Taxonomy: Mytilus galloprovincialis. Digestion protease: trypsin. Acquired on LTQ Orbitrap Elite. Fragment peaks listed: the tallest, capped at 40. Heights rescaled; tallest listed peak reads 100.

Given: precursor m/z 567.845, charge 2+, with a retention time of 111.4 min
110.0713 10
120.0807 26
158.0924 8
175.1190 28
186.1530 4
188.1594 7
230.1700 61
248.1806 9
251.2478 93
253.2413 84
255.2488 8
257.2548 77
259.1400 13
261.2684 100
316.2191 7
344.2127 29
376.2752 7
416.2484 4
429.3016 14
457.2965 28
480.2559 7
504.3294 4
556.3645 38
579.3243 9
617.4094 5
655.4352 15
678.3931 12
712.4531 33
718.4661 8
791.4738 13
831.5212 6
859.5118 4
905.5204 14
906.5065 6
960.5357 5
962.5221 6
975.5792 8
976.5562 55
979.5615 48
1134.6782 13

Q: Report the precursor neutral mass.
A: The value is 1133.675 Da, the product of (m/z − 1.00728) and 2.

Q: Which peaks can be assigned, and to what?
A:
y1: 175.1190
y4: 480.2559
y5: 579.3243
y6: 678.3931
y7: 791.4738
b1: 344.2127
b2: 457.2965
b3: 556.3645
b4: 655.4352
b5: 712.4531
y1-NH3: 158.0924
y2-NH3: 259.1400
a1: 316.2191
a2: 429.3016
parent: 1134.6782
F immonium: 120.0807
whole tag: 230.1700

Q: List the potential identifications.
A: [TMT6plex]-NIVVGFTR (99%)

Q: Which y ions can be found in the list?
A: y1, y4, y5, y6 and y7.

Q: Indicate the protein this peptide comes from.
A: Propionyl-CoA carboxylase beta chain, mitochondrial (MGAL_10B075948, A0A8B6EPF5), residues 136 to 143.

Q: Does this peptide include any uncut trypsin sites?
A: No missed cleavages.

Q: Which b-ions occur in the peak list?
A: b1, b2, b3, b4 and b5.